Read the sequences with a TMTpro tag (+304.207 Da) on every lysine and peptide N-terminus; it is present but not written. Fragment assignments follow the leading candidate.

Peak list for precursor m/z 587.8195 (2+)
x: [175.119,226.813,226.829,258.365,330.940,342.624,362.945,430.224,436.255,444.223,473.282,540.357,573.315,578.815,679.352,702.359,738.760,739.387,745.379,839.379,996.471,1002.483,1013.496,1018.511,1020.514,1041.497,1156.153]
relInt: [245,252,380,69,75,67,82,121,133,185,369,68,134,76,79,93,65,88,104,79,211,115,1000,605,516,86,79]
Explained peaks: 175.119 y1 +R | 473.282 y4 +GQI | 739.387 y6 +HE | 436.255 b1 +M | 573.315 b2 +H | 702.359 b3 +E | 444.223 b5^2 +GQ | 578.815 precursor-H2O^2
Best candidate: MHEGQIR
Conf.: tentative
Other possibilities: MHEGQLR, speculative
Leucine and isoleucine cannot be told apart here.
Measured neutral mass: 1173.624 Da

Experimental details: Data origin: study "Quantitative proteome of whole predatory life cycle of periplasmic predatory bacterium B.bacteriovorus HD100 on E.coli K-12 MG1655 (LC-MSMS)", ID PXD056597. Organism of origin: Bdellovibrio bacteriovorus HD100. Recorded for this sample: strain: HD100 and K-12 MG1655; material: cell pellet; genotype: wild type; medium: Ca/HEPES buffer. The protease used was trypsin. Recorded on Orbitrap Fusion Lumos.